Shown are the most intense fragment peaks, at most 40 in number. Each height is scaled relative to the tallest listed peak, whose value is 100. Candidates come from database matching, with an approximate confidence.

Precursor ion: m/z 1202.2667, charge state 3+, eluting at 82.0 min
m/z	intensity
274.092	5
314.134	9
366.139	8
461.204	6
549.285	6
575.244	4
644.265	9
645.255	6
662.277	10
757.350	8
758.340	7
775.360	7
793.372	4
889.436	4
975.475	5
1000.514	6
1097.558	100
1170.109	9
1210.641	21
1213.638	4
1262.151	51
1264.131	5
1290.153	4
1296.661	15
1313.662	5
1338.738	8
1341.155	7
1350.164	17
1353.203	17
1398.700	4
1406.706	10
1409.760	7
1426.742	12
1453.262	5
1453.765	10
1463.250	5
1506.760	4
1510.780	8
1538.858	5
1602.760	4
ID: ETTFNSLLC(+57.02)P(+15.99)SGGEVSEELSLKLPPNVVEESAR (less likely, 35%)
Neutral mass: 3603.778 Da
Fragment matches: b3-H2O at 314.134 | b4-H2O at 461.204 | y10(2+) at 549.285 | b5-H2O at 575.244 | b6-H2O at 662.277 | b7-H2O at 775.360 | b7 at 793.372 | b8-NH3 at 889.436 | y9 at 1000.514 | y10 at 1097.558 | y22(2+) at 1170.109 | y11 at 1210.641 | y12 at 1338.738 | y25-H2O(2+) at 1341.155 | y25(2+) at 1350.164 | y26(2+) at 1406.706 | y27(2+) at 1463.250 | y28(2+) at 1506.760 | y14 at 1538.858

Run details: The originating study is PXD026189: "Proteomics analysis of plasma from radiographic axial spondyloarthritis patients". The sample derives from Homo sapiens. Sample details: material: depleted plasma; time: baseline; treatment: none (pre-treatment); clinical group: axial spondyloarthritis, responder. Enzymatic digestion was performed using trypsin. Data were collected on Q Exactive HF.